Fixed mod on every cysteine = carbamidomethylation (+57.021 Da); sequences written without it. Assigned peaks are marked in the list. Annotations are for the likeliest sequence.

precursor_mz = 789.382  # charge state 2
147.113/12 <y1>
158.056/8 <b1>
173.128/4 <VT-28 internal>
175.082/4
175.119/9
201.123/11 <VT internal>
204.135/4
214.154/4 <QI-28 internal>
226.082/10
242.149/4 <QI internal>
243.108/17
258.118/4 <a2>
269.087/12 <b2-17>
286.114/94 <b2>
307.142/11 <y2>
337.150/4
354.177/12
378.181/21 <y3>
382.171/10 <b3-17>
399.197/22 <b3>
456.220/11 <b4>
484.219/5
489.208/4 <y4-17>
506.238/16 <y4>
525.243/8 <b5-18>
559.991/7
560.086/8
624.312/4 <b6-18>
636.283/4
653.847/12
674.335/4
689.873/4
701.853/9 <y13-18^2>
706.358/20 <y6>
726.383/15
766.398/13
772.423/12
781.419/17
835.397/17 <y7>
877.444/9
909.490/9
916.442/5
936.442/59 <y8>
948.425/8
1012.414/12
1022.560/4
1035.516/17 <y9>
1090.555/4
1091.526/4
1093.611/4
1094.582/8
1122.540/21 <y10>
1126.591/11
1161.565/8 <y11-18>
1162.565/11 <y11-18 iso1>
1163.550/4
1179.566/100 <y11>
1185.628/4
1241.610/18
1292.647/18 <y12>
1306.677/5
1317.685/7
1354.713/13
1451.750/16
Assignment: [+43.0058]-NQIGSVTESLQACK
Confidence: 50%
Could also be: [+43.0058]-NQIGSVTESIQACK - 50%
These differ only by I and L, which have the same mass.
Precursor neutral mass: 1576.749 Da

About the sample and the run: Species sampled: Homo sapiens. Fragmentation: HCD.